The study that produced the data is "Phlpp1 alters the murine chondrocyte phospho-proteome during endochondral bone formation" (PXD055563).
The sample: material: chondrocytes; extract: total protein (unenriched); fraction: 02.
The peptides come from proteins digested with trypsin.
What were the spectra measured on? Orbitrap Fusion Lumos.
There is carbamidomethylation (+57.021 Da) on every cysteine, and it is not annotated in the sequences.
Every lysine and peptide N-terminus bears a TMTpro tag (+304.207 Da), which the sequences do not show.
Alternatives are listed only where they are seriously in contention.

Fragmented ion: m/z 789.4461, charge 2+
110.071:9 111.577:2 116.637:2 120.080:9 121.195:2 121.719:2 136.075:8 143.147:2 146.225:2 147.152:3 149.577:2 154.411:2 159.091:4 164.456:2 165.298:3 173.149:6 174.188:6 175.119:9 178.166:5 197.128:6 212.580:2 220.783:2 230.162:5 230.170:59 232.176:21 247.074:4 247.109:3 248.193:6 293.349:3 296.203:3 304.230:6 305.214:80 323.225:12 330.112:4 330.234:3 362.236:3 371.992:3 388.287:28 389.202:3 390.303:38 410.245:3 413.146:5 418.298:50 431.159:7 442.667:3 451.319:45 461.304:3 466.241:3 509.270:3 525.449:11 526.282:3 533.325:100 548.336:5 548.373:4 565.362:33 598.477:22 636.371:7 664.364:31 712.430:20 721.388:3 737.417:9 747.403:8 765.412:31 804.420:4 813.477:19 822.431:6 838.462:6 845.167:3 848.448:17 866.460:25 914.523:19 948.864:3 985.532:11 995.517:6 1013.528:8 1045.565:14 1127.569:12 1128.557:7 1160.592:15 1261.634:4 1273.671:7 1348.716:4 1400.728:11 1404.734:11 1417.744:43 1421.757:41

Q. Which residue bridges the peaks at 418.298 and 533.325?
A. Gap 115.027: aspartate (D), residue mass 115.027.

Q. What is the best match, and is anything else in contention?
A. {"IDMTTFNK": 0.99}

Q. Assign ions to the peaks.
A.
- imm F, 120.080
- int DM, 247.074
- whole tag, 305.214
- a_1, 390.303
- b_1, 418.298
- y_1, 451.319
- b_2, 533.325
- y_2-NH3, 548.336
- y_2, 565.362
- a_3, 636.371
- b_3, 664.364
- y_3, 712.430
- a_4, 737.417
- b_4-H2O, 747.403
- b_4, 765.412
- y_4, 813.477
- a_5, 838.462
- b_5-H2O, 848.448
- b_5, 866.460
- y_5, 914.523
- a_6, 985.532
- b_6-H2O, 995.517
- b_6, 1013.528
- y_6, 1045.565
- b_7, 1127.569
- y_7, 1160.592

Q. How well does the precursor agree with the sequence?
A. m/z calculated: 789.4463. Resulting error: -0.2 ppm.

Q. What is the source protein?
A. Protein delta homolog 1 (Dlk1, Q09163), residues 371 to 378.

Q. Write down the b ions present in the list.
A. b1, b2, b3, b4, b5, b6 and b7.

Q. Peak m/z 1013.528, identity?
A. m/z 1013.528 is due to b_6, that is, the first 6 residues (IDMTTF), charge 1+.